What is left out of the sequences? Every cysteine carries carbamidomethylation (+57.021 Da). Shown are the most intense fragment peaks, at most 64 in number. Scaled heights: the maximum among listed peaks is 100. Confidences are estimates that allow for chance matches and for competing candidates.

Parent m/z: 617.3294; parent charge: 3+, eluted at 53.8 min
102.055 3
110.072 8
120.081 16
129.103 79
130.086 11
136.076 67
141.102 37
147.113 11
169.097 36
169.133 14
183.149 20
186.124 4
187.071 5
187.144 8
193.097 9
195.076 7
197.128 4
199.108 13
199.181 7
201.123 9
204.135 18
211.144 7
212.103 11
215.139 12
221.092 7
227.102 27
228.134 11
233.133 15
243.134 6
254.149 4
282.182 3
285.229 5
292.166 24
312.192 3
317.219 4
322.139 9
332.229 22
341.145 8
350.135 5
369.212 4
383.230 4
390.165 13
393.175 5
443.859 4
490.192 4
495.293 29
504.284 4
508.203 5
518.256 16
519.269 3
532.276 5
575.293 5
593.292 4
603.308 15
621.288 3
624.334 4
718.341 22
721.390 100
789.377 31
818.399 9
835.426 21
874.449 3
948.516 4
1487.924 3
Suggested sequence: APITGYADLLNPEYKGK
Probability: 99%
PTMs: none
Elemental formula: C85H132N20O26
Precursor error: +2.3 ppm
Backbone bonds with an ion: 13 of 16
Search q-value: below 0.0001
Residues the ladder does not order: A1-P2, G5-Y6, A7-D8
Interpreted peaks: {"imm(E)": 102.055, "y1-H2O": 129.103, "y1-NH3": 130.086, "imm(Y)": 136.076, "a2": 141.102, "y1": 147.113, "b2": 169.097, "internal-PI-CO": 183.149, "y2-H2O": 186.124, "internal-AD": 187.071, "internal-IT-CO": 187.144, "internal-GY-CO": 193.097, "internal-IT-H2O": 197.128, "internal-PE-CO": 199.108, "y2": 204.135, "internal-PI": 211.144, "internal-NP": 212.103, "internal-IT": 215.139, "internal-GY": 221.092, "internal-PE": 227.102, "internal-LN": 228.134, "b3": 282.182, "internal-YK": 292.166, "internal-PIT": 312.192, "internal-TGY": 322.139, "y3": 332.229, "internal-NPE": 341.145, "internal-YAD": 350.135, "internal-PITG": 369.212, "b4": 383.230, "internal-PEY": 390.165, "internal-TGYA": 393.175, "y4": 495.293, "internal-PITGY": 532.276, "b6": 603.308, "y5": 624.334, "y6": 721.390, "b8": 789.377, "y7-NH3": 818.399, "y7": 835.426, "y8": 948.516}

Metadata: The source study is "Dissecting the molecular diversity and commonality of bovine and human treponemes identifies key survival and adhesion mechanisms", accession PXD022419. Sample details: material: cell pellet. Cleavage enzyme: trypsin. The experiment used Q Exactive as its mass spectrometer.